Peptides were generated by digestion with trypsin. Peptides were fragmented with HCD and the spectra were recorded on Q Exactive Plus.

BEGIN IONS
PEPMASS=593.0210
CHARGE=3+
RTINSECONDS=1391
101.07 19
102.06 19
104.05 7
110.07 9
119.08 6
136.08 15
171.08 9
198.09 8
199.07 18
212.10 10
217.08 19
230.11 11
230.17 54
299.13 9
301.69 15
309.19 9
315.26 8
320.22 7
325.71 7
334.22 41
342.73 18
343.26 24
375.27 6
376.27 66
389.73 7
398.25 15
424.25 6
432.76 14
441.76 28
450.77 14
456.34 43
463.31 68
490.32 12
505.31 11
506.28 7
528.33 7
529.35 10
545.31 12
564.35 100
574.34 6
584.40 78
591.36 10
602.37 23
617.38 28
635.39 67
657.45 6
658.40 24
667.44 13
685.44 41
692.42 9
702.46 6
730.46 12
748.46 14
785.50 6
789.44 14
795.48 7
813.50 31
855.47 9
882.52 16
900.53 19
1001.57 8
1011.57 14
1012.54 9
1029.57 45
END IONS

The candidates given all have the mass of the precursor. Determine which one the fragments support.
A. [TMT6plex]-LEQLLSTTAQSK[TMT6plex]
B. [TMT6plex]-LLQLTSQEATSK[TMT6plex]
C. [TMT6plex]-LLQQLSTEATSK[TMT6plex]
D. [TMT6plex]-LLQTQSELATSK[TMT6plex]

Option D: [TMT6plex]-LLQTQSELATSK[TMT6plex]. In terms of matched b and y ions, the counts are 5 for A, 7 for B, 7 for C and 11 for D.

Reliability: very strong
Explained peaks:
y(3)	564.35
b(3)	584.40
y(2)	463.31
y(4)	635.39
y(1)	376.27
cleaved tag	230.17
b(7)	1029.57
b(2)	456.34
b(4)	685.44
b(5)	813.50
y(4)-H2O	617.38
b(1)	343.26
immonium Q	101.07
internal SE	217.08
b(6)	900.53
immonium E	102.06
internal SE-H2O	199.07
b(6)-H2O	882.52
b(7)-H2O	1011.57
y(5)-H2O	730.46
internal QT	230.11
internal QT-H2O	212.10
b(7)-NH3	1012.54
y(4)-H2O++	309.19
a(7)	1001.57
a(1)	315.26
b(5)-H2O	795.48
a(4)	657.45
a(5)	785.50